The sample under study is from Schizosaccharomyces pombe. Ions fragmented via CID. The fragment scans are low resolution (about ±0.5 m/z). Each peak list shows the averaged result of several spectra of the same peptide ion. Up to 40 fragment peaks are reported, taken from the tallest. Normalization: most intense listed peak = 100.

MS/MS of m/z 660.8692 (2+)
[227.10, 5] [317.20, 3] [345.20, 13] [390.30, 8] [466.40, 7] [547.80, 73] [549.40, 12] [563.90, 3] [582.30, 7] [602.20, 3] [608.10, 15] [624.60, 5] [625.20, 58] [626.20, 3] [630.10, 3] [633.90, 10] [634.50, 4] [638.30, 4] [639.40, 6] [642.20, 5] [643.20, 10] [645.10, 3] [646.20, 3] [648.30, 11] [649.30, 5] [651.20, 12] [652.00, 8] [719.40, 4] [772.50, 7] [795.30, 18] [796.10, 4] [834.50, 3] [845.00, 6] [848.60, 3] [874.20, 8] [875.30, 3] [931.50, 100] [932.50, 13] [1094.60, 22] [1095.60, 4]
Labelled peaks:
mz,ion
931.50,y8
547.80,y9^2
1094.60,y9
932.50,y8 13C
549.40,y4
648.30,y5
390.30,b3
466.40,y8^2
772.50,b7
227.10,b2
649.30,y5 13C
1095.60,y9 13C
719.40,y6
834.50,y7
Leading candidate: LLYPDAVFINR (firm)
PTMs: none | Calculated monoisotopic mass: 1319.7238 Da | Bond coverage: 6 of 10 | Taxon: Schizosaccharomyces pombe | Order not shown by the fragments: F8-R11